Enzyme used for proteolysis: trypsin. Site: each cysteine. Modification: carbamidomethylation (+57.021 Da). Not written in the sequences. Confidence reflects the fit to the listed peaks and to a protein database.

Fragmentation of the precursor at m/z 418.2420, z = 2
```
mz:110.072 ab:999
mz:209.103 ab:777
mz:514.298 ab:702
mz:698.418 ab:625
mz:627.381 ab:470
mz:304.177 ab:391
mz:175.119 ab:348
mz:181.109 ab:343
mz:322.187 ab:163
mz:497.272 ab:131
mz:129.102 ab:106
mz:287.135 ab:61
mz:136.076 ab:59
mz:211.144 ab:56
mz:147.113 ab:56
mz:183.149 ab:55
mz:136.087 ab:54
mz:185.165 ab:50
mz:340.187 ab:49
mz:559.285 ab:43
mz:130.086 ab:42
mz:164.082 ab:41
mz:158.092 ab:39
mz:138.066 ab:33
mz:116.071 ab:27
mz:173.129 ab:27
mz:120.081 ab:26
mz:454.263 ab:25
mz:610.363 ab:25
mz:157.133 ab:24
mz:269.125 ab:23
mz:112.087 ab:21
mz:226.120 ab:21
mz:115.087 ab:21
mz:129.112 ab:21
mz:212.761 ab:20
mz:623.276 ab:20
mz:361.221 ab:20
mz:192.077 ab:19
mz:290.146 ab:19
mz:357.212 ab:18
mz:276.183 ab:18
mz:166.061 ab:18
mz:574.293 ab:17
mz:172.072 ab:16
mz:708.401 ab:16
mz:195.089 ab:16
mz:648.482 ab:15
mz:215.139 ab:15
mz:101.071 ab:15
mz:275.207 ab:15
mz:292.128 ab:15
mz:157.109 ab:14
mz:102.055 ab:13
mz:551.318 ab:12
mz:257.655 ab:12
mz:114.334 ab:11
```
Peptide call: HAIPIER
Confidence: secure, 98%
PTMs: none
Theoretical neutral mass: 834.4712 Da
Precursor error: -2.1 ppm
Explained intensity: 84%
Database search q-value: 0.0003
What each peak is:
110.072 → H immonium
209.103 → b2
514.298 → y4
698.418 → y6
627.381 → y5
304.177 → b3-18
175.119 → y1
181.109 → a2
322.187 → b3
497.272 → y4-17
287.135 → y2-17
211.144 → int IP
183.149 → int IP-28
340.187 → int PIE
158.092 → y1-17
112.087 → R-17 immonium
129.112 → R immonium
157.109 → y1-18
102.055 → E immonium
257.655 → y4^2